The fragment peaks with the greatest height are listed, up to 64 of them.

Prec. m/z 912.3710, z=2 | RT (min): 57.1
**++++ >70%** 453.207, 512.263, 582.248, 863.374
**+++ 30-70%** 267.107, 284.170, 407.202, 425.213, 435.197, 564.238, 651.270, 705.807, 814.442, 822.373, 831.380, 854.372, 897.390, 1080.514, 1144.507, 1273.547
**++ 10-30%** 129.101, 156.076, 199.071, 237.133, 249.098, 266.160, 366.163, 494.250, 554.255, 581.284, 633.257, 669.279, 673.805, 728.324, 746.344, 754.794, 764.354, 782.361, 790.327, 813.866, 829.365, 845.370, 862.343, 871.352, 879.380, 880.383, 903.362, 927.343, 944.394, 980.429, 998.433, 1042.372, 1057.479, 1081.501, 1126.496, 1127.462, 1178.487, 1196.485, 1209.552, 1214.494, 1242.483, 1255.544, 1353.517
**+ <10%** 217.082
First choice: ESVHESIDTM(ox)S(ph)PMHK (prob. 99%)
Calculated monoisotopic mass: 1822.7267 Da
Precursor error: +0.4 ppm
Explained intensity: 72%
Cleavages seen: 10 of 14
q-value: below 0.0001
Neutral mass: 1822.727 Da
Residues the ladder does not order: E1-S2, M10-S11, P12-M13, H14-K15
Ion assignments: {"y1-H2O": 129.101, "b2-H2O": 199.071, "b2": 217.082, "internal VH": 237.133, "internal HE-H2O": 249.098, "y2-H2O": 266.160, "internal HE": 267.107, "y2": 284.170, "a4": 425.213, "b4-H2O": 435.197, "b4": 453.207, "y4-H2O": 494.250, "y4": 512.263, "a5": 554.255, "b5-H2O": 564.238, "y5-H3PO4": 581.284, "b5": 582.248, "b6-H2O": 651.270, "b6": 669.279, "y12-H3PO4++": 705.807, "y6-H3PO4": 728.324, "y12++": 754.794, "b7-H2O": 764.354, "b7": 782.361, "b14-H3PO4++": 790.327, "y7-H3PO4": 829.365, "p-H3PO4++": 863.374, "b8-H2O": 879.380, "b8": 897.390, "p-H2O++": 903.362, "y7": 927.343, "y8-H3PO4": 944.394, "b9-H2O": 980.429, "b9": 998.433, "y8": 1042.372, "y9-H3PO4": 1057.479, "b10-H2O": 1127.462, "y10-H3PO4": 1144.507, "y10-CH4SO": 1178.487, "b11-H3PO4": 1214.494, "y10": 1242.483, "y11-H3PO4": 1273.547, "y11-H2O": 1353.517}

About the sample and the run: The study covers Macaca mulatta and Rattus norvegicus. The sample: material: dorsolateral prefrontal cortex; time: 25.3 years of age; age group: aged; extract: heat-stable fraction, TiO2 phosphopeptide enrichment. Peptides were produced with trypsin as the protease. Measurements were performed with Q Exactive as the instrument.